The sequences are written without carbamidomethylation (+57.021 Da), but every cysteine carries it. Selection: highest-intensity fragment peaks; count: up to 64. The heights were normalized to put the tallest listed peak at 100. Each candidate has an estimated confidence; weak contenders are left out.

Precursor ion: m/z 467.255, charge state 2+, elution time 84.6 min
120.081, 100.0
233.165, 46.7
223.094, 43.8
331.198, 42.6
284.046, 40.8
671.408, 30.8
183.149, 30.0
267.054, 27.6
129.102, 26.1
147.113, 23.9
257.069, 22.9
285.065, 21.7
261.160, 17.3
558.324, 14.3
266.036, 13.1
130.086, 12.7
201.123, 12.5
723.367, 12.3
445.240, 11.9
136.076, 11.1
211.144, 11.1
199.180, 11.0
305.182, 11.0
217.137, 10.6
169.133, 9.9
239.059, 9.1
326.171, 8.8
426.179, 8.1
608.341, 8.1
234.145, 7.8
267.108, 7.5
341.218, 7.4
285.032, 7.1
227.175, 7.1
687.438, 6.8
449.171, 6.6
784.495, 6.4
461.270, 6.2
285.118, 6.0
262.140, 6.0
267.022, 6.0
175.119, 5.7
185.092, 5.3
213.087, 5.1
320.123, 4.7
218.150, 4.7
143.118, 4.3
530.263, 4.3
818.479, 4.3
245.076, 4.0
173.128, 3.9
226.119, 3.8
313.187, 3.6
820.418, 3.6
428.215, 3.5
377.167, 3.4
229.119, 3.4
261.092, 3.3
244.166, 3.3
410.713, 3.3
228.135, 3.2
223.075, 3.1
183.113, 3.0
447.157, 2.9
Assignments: nothing assigned
Peptide: no peptide assigned

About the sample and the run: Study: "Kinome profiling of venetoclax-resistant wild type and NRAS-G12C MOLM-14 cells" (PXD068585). Organism of origin: Homo sapiens. The sample: strain: MOLM-14; material: cells; genotype: NRAS G12C; extract: multiplexed kinase inhibitor bead enrichment. Digestion protease: trypsin. Data were collected with HCD fragmentation on Q Exactive HF.